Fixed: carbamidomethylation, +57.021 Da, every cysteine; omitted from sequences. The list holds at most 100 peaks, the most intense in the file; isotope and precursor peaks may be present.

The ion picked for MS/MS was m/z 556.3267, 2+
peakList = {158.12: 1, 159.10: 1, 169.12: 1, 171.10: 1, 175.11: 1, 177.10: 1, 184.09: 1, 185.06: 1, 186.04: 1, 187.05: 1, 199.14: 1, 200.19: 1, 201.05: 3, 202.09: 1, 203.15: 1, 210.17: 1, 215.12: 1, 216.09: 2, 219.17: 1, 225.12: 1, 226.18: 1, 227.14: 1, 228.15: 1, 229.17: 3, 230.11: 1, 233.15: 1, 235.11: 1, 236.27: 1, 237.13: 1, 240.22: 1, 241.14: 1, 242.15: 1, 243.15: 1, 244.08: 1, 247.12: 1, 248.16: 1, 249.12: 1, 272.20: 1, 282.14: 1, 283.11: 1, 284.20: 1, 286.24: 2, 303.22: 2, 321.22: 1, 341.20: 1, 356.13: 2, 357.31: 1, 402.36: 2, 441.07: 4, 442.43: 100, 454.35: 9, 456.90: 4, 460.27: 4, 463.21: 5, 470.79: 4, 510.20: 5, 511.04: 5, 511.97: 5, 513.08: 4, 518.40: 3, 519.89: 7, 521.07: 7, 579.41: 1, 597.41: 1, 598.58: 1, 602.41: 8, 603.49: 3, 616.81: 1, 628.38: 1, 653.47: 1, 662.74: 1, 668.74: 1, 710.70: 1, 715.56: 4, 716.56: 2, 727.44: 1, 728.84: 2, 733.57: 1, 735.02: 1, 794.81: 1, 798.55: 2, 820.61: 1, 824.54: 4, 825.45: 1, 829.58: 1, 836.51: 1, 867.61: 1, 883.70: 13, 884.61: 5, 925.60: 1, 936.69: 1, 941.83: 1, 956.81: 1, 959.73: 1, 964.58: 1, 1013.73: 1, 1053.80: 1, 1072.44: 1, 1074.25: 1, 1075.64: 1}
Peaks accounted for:
y5	602.41
y6 +I	715.56
y8 +PA	883.70
y8++	442.43
b2 +VE	229.17
b5 +PAI	510.20
a2	201.05
y5 iso1	603.49
y6 iso1	716.56
y8 iso1	884.61
Matches: {"VEPAISIVQR": 0.99}
Calculated monoisotopic mass: 1110.6397 Da; Cleavages seen: 3 of 9; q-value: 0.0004; Neutral mass: 1110.639 Da; Order taken from the database: V1-E2, P3-A4, S6-R10

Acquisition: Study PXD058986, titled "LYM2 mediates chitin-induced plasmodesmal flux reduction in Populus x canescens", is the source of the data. The sample was sourced from Populus tremula x Populus alba. Leaf extract chitin magnetic-bead pull-down, SDS-PAGE, excised gel region in-gel trypsin digest, C18 stage tip; nanoLC on Acclaim PepMap RSLC, Orbitrap Velos Pro, data-dependent top15 CID in ion trap (MaxQuant peak lists). Recorded for this sample: strain: INRA 717-1B4; material: leaf; extract: chitin bead affinity pull-down, SDS-PAGE gel slice in-gel tryptic digest. Proteins were digested with trypsin. Instrument | LTQ Orbitrap Velos. Low-resolution MS/MS; allow 0.5 m/z on fragment masses.